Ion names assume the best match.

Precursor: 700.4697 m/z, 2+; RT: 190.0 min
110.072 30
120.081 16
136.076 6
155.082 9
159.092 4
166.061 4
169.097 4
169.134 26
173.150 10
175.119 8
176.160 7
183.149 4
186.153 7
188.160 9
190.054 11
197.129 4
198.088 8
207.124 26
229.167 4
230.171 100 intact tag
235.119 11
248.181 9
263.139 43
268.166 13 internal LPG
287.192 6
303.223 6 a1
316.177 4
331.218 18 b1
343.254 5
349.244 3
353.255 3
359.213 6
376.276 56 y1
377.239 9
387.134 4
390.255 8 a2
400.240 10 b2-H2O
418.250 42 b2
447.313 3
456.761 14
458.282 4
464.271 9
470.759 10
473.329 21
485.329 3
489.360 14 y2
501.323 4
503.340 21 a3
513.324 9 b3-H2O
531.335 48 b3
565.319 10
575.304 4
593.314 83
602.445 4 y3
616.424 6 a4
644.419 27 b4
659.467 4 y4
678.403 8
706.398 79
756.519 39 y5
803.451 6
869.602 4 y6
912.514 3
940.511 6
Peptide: [TMT6plex]-TSLLPGLLK[TMT6plex] (confident)
Calculated monoisotopic mass: 1398.9216 Da
Mass error: +2.3 ppm
Organism: Emiliania huxleyi
Precursor neutral mass: 1398.925 Da
Order not shown by the fragments: none

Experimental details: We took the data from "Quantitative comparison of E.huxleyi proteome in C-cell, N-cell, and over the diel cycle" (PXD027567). Organism: Emiliania huxleyi. Cells sonicated in SDS buffer, FASP/on-filter tryptic digest, TMT labelling, C18 desalting; nanoLC (EASY-nLC 1000, C18, 4 h gradient) on Q Exactive HF. Cleavage enzyme: trypsin. Tandem mass spectra were obtained on Q Exactive HF by means of HCD fragmentation.